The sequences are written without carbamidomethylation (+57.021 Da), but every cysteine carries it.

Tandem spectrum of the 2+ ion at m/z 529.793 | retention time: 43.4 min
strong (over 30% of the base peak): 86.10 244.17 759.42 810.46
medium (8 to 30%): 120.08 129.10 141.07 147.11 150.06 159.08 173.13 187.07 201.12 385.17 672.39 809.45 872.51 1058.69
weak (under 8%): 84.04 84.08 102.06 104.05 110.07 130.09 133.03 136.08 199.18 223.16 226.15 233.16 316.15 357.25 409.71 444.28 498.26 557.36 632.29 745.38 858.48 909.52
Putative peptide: SLLLEDVNR
Certainty: uncertain, 60%
Alternatives: LSIM(+15.99)SHRAK - outside chance, 5%
The evidence is split between these peptides.
Measured neutral mass: 1057.571 Da
What each peak is, taking the likeliest candidate: imm. E-H2O 84.04, imm. L/I 86.10, imm. E 102.06, a2+ 173.13, b2+ 201.12, y5+ 632.29, y6+ 745.38, y7+ 858.48

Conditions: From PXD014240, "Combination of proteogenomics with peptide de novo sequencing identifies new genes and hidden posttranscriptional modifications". The sample under study is from Sordaria macrospora. Sample conditions: strain: R19027 (wild type); genotype: wild type; genome: PRJNA391581; material: mycelium; time: 7 days; medium: BMM liquid medium; method: trypsin digestion, pH 8. Protein cleavage by trypsin.